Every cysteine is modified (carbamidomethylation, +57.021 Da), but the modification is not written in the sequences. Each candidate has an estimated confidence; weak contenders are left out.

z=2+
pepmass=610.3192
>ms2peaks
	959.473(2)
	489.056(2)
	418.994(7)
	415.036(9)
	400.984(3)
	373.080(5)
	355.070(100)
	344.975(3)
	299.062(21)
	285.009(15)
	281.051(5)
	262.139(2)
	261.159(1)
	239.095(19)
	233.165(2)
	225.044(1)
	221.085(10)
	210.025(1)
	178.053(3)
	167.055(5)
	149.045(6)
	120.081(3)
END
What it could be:
* FLLELDGAEGR: tentative, 60%
Marked peaks: imm. F at 120.081; a_2 at 233.165; y_9 at 959.473; b_2 at 261.159

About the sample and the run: The protease here was trypsin. The instrument in this experiment was Orbitrap Fusion. Fragments with a clear isotope pattern were recalculated as singly charged ions.